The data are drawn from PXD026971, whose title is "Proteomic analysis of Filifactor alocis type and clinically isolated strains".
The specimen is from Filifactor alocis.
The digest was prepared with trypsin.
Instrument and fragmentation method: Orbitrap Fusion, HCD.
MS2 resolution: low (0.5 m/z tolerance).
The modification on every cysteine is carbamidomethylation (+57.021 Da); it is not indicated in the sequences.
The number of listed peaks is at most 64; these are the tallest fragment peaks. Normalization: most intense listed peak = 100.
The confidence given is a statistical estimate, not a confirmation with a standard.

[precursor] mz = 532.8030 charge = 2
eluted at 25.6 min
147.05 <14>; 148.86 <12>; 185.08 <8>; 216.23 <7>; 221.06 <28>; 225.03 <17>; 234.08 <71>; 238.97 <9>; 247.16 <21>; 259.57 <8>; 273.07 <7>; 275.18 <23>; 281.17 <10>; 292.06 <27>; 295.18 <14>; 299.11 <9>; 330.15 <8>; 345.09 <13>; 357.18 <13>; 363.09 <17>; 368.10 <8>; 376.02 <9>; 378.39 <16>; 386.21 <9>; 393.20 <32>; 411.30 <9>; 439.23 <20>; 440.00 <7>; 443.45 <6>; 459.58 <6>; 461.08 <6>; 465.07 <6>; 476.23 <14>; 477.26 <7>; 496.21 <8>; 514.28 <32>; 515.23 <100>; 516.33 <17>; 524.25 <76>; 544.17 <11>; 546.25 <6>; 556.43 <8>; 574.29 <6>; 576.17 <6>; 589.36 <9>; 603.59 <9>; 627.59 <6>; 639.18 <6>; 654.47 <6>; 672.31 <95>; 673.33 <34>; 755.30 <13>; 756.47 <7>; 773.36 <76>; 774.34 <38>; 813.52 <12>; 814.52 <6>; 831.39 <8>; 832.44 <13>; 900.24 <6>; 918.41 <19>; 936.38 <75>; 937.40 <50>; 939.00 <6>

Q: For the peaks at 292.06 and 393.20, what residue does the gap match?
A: It works out to 101.14, which fits threonine (T) (residue mass 101.05).

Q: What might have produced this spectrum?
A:
* KYTPVIESK - 0.99

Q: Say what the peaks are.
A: y_1 147.05, y_2 234.08, b_2-NH3 275.18, b_2 292.06, b_5(2+) 295.18, y_3-H2O 345.09, y_3 363.09, b_3-NH3 376.02, b_3 393.20, y_4 476.23, b_5 589.36, y_6 672.31, y_6 iso1 673.33, y_7 773.36, y_7 iso1 774.34, b_7 831.39, b_8 918.41, y_8 936.38, y_8 iso1 937.40

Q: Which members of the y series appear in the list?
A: y1, y2, y3, y4, y6, y7 and y8.

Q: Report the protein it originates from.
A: Hydrolase (HMPREF0389_01177, D6GSU0), residues 28 to 36.

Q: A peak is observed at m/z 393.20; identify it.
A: m/z 393.20 is b_3: the first 3 residues (KYT), charge 1+.